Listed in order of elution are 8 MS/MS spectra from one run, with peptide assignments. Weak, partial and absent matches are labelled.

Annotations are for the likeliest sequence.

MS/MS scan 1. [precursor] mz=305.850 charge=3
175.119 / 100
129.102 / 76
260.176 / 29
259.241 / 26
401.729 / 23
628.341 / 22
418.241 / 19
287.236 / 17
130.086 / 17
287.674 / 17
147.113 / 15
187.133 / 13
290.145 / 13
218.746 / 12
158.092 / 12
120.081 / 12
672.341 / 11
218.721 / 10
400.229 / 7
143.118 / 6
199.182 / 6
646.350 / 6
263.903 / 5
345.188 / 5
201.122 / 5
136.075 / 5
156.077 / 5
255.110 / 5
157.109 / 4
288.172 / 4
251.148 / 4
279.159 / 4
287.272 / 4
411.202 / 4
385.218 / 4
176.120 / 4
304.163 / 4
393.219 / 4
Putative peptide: not identified
Neutral mass: 914.528 Da

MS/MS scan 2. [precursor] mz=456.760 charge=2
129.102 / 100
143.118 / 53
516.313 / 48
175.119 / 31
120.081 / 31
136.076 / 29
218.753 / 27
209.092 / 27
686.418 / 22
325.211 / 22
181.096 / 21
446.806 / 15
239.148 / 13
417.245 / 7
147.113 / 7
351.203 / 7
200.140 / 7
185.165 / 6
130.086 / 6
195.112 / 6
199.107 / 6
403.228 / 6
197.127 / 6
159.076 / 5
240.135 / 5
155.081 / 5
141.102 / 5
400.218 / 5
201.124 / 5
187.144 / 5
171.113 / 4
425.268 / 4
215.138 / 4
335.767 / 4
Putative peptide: unidentified
Neutral mass: 911.505 Da

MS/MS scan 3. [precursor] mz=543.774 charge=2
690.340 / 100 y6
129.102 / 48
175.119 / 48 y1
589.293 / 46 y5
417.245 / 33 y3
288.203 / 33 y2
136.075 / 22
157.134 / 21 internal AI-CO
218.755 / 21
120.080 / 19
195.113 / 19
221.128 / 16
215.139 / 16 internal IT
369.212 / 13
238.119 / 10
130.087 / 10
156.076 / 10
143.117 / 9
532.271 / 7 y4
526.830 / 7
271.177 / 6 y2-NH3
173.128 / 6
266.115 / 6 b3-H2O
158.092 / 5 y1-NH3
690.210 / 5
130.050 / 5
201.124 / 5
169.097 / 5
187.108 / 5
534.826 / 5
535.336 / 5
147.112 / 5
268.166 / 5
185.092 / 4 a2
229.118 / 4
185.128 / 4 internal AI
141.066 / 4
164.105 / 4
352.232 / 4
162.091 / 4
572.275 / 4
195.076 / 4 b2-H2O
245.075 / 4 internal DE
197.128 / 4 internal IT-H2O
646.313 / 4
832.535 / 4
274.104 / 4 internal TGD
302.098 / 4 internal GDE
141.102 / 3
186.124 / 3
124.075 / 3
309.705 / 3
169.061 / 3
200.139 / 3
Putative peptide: (pyro)-QTAITGDELR (probable)
Formula: C45H75N13O18
Explained intensity: 53%
Neutral mass: 1085.533 Da
Order not fixed by the main ion series: Q1-I4

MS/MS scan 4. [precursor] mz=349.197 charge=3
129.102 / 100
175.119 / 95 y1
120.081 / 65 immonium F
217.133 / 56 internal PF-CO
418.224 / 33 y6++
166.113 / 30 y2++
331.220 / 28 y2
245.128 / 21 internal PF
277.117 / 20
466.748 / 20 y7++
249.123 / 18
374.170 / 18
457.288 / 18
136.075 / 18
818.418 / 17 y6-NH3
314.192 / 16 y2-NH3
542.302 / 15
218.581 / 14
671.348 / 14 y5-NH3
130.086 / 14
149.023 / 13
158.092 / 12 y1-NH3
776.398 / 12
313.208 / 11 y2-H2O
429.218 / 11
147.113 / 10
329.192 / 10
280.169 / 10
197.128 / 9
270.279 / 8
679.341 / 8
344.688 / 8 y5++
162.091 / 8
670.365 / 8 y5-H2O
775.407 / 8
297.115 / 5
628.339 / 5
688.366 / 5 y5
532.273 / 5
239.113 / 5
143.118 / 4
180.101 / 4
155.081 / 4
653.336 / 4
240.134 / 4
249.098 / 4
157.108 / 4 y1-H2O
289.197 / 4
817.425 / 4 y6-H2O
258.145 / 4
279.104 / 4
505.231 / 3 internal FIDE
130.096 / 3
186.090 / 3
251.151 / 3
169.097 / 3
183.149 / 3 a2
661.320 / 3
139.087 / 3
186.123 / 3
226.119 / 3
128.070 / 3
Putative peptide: IPFIDERR (outside chance); LPFLDERR (outside chance)
The I/L forms fit the peaks equally well.
Neutral mass: 1044.569 Da

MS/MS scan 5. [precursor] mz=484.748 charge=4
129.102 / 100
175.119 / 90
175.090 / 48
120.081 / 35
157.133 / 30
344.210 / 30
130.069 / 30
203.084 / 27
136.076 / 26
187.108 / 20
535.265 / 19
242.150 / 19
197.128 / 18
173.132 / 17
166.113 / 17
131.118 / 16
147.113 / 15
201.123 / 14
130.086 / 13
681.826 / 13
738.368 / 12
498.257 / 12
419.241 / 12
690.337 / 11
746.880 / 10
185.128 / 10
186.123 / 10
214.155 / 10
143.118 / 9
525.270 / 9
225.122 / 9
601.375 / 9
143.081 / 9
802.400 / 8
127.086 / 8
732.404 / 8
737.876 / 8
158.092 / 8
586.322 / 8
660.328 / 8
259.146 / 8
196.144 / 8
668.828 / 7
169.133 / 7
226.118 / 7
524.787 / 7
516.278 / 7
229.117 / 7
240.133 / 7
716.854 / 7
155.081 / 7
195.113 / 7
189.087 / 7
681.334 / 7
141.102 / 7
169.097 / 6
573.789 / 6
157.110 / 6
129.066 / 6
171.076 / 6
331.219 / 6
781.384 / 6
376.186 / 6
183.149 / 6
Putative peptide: no peptide assigned
Neutral mass: 1934.963 Da

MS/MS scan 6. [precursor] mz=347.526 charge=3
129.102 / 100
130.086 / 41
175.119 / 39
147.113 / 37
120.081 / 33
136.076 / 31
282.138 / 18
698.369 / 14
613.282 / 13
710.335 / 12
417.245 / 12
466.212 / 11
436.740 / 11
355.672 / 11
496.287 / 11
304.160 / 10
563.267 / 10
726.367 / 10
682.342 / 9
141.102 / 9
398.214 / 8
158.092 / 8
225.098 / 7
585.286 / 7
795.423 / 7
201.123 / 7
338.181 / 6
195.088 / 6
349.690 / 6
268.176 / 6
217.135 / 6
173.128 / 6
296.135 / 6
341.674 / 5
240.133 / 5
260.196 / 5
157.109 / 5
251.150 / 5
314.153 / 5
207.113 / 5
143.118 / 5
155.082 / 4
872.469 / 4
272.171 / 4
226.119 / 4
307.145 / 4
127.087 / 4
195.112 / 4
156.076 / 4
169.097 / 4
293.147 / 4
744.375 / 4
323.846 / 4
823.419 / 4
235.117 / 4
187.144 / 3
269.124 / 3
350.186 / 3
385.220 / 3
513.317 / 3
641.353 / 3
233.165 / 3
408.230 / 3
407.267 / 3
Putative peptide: none found
Neutral mass: 1039.556 Da

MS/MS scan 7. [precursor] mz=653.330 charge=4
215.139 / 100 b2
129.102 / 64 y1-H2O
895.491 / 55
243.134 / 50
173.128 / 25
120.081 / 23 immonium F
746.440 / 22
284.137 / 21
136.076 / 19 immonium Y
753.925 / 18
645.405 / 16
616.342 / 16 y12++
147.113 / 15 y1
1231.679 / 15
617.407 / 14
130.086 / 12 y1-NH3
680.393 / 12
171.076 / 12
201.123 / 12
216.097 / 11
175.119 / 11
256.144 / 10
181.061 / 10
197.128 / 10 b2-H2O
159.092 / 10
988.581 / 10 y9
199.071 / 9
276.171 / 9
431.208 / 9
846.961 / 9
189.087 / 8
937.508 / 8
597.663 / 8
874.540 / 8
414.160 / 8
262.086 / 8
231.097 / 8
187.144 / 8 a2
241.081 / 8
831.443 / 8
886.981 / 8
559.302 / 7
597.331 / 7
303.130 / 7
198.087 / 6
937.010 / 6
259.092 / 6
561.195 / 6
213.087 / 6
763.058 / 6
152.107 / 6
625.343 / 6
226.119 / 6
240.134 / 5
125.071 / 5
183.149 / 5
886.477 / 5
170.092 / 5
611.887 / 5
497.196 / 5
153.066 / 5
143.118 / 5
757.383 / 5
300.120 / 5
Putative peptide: TIMENRGVSYGGGGDAGAVTVPNFIK (uncertain)
Neutral mass: 2609.291 Da

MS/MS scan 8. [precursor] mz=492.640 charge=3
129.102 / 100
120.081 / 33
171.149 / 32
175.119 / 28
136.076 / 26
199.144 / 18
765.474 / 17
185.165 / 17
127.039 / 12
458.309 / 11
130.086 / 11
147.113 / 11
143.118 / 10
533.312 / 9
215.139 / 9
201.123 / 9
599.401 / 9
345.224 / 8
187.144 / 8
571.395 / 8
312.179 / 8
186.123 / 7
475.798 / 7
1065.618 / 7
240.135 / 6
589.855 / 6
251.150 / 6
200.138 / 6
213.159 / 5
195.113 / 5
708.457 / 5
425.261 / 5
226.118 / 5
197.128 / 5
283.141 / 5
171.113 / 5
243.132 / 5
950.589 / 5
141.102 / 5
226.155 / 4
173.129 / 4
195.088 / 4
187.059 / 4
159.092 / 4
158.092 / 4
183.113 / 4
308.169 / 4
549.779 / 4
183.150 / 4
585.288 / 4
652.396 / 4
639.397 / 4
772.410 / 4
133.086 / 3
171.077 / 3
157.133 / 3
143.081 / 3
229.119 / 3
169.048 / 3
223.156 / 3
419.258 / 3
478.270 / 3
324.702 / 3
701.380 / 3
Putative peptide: none found
Neutral mass: 1474.898 Da

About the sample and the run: Protease used: trypsin. Tandem mass spectra were obtained on Q Exactive by means of HCD fragmentation.